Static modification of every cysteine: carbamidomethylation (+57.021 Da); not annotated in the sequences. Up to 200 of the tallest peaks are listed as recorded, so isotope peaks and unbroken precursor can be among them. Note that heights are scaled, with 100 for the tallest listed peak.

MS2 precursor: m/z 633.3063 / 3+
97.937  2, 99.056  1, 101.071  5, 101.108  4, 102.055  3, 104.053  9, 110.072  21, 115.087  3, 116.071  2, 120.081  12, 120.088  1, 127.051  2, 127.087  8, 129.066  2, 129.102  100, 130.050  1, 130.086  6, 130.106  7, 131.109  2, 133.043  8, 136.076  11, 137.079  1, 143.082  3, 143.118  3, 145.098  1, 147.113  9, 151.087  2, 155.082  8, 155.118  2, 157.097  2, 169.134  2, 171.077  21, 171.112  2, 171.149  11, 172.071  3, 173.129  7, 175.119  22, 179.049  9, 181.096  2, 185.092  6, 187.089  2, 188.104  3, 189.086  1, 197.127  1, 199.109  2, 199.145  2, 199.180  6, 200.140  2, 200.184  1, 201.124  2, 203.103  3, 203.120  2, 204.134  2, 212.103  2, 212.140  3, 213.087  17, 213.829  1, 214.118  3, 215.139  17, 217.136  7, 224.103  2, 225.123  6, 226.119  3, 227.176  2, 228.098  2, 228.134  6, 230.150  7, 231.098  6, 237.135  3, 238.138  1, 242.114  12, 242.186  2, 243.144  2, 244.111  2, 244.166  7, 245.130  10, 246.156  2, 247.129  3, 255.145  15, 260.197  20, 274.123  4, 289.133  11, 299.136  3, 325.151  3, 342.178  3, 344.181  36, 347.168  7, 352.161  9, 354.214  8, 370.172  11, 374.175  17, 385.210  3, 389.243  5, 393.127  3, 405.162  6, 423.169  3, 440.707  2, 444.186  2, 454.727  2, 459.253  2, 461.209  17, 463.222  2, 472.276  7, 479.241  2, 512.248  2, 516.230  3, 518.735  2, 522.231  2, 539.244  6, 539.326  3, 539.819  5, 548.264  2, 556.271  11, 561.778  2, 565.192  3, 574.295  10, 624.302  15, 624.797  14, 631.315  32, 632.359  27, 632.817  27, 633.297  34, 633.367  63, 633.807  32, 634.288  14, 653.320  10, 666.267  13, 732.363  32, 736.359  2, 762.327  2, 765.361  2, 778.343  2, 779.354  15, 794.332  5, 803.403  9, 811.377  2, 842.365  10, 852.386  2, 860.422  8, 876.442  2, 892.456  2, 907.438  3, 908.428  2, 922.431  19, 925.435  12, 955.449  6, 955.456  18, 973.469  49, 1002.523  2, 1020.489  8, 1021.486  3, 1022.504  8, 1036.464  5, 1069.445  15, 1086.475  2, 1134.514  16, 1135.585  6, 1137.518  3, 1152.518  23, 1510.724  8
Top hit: GPSGAP(+15.99)GITGNP(+15.99)GATGINGDR
Assignment confidence: 70%
Fragment matches:
m/z 127.087: a2
m/z 155.082: b2
m/z 175.119: y1
m/z 214.118: a3
m/z 224.103: b3-H2O
m/z 242.114: b3
m/z 299.136: b4
m/z 342.178: a5
m/z 347.168: y3
m/z 352.161: b5-H2O
m/z 370.172: b5
m/z 385.210: internal P(+15.99)GIT
m/z 444.186: y4-NH3
m/z 461.209: y4
m/z 522.231: b7-H2O
m/z 556.271: internal P(+15.99)GITGN
m/z 574.295: y5
m/z 631.315: y6
m/z 653.320: b8
m/z 732.363: y7
m/z 736.359: b9-H2O
m/z 803.403: y8
m/z 860.422: y9
m/z 907.438: b11-H2O
m/z 925.435: b11
m/z 955.456: y10-H2O
m/z 973.469: y10
m/z 1510.724: y16-H2O

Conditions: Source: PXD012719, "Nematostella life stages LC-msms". Organism: Nematostella vectensis. The protease used was trypsin. Spectra were acquired on Q Exactive. Where isotope peaks gave a fragment's charge, it was converted to its singly charged m/z.